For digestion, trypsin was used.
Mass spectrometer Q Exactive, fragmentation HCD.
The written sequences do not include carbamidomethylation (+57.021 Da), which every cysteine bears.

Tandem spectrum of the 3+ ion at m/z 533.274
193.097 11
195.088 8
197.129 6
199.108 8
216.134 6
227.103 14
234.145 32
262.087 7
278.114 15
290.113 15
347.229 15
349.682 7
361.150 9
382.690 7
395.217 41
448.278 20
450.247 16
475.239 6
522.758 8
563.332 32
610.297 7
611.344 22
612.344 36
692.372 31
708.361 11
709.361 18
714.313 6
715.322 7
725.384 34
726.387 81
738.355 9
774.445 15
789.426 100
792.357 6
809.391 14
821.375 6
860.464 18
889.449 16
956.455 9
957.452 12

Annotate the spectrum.
y3: 450.247
y4: 563.332
y5: 692.372
y6: 789.426
y6++: 395.217
y7: 860.464
b2: 195.088
b6: 610.297
b7: 738.355
b8: 809.391

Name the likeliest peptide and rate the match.
  GHKDTAQAPEIFQR (0.99)

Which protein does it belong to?
Dickkopf-related protein 4 (DKK4, Q9UBT3), residues 180 to 193.